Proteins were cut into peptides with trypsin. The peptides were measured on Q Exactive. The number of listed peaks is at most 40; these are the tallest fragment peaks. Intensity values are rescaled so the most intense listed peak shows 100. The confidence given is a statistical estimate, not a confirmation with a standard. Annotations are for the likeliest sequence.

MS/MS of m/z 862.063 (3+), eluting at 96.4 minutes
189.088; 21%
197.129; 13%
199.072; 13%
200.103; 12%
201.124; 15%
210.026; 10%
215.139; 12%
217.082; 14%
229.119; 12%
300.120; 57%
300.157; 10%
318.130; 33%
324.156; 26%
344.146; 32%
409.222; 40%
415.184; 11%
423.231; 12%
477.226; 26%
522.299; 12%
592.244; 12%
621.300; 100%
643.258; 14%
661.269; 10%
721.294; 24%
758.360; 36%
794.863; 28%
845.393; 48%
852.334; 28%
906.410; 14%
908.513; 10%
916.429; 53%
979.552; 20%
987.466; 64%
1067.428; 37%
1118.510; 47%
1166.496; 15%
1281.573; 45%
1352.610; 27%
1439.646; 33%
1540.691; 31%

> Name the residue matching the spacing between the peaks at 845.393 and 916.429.
A gap of 71.036 fits alanine (A), residue mass 71.037.

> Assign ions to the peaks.
y(3) 409.222, y(5) 621.300, y(6) 758.360, y(9) 987.466, y(10) 1118.510, y(11) 1281.573, y(12) 1352.610, y(13) 1439.646, y(14) 1540.691, b(2) 189.088, b(3) 318.130, b(6) 661.269, b(8) 845.393, b(9) 916.429, b(3)-H2O 300.120, b(6)-H2O 643.258, int. SE-H2O 199.072, int. AQ 200.103, int. LD-CO 201.124, int. SE 217.082, int. LD 229.119, int. DLA 300.157, int. LDD 344.146, int. DDLA 415.184

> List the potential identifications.
TSELDDLAAQTSAYMAASHPDFSR (prob. 99%)

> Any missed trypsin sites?
No, none.

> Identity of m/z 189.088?
That peak, m/z 189.088, is b(2): the first 2 residues (TS), charge 1+.